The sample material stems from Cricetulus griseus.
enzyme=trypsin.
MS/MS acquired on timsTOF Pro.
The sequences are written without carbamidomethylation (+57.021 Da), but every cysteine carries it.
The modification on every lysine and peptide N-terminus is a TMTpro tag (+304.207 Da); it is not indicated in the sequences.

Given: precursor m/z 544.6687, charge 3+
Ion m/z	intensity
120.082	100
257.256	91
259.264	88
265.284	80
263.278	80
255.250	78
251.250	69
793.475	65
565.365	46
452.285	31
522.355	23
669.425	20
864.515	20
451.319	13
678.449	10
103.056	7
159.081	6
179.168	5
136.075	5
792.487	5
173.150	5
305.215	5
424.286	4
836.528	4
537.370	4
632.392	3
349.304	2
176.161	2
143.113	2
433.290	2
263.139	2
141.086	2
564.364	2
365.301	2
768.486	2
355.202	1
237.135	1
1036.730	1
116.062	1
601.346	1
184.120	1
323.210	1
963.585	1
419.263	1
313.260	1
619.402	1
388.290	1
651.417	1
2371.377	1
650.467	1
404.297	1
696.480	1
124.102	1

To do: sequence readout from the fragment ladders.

At charge 3+, a precursor m/z of 544.6687 gives a neutral mass of 1630.984 Da.

Starting from water plus a proton (19.018), the y series reads from the C-terminus:
y1 451.319: +432.301 = K(+304.21)
y2 522.355: +71.036 = A
y3 669.425: +147.070 = F
y4 768.486: +99.061 = V
Between the last y ion and the whole peptide (MH+): 863.51 = unidentified residues

Take a proton (1.007) as the start and read the b series from the N-terminus:
b1 452.285: +451.278 = F with the terminal +304.21
b2 565.365: +113.080 = L/I
b3 678.449: +113.084 = L/I
b4 793.475: +115.026 = D
b5 864.515: +71.040 = A
b6 963.585: +99.070 = V
End of the b ladder to MH+ - H2O: 650.40 = unidentified residues

matched_peptide = FLLDAVFAK; calculated_mass = 1630.994 Da. The mass differences alone cannot distinguish L from I.

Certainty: 99%
Peak identities:
120.082  F immonium
305.215  whole tag
424.286  a1
451.319  y1
452.285  b1
522.355  y2
537.370  a2
565.365  b2
651.417  y3-H2O
669.425  y3
678.449  b3
768.486  y4
793.475  b4
864.515  b5
963.585  b6